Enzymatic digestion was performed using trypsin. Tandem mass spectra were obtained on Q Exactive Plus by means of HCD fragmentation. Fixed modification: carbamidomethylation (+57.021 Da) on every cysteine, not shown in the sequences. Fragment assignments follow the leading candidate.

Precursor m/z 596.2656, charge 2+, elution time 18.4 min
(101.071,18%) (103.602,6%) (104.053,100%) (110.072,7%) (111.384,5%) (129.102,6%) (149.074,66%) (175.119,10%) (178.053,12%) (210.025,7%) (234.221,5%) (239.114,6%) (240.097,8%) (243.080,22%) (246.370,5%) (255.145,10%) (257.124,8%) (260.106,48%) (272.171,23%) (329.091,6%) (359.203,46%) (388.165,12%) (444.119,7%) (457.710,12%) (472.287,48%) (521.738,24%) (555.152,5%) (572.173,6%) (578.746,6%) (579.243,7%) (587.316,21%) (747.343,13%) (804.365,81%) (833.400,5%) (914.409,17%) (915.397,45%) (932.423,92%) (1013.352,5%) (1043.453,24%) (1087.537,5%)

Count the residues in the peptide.
Length: 10 residues.

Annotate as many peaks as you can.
[(101.07, "imm Q"), (104.05, "imm M"), (175.12, "y1"), (243.08, "b2-NH3"), (255.15, "y2-NH3"), (257.12, "QQ internal"), (260.11, "b2"), (272.17, "y2"), (359.20, "y3"), (388.17, "b3"), (457.71, "y8-H2O^2+"), (472.29, "y4"), (521.74, "y9-H2O^2+"), (587.32, "y5"), (747.34, "y6"), (804.37, "y7"), (914.41, "y8-H2O"), (915.40, "y8-NH3"), (932.42, "y8"), (1043.45, "y9-NH3")]

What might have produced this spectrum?
MQQGCDISPR 0.99

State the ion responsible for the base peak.
m/z 104.053 is identified as imm M, representing the immonium ion of methionine.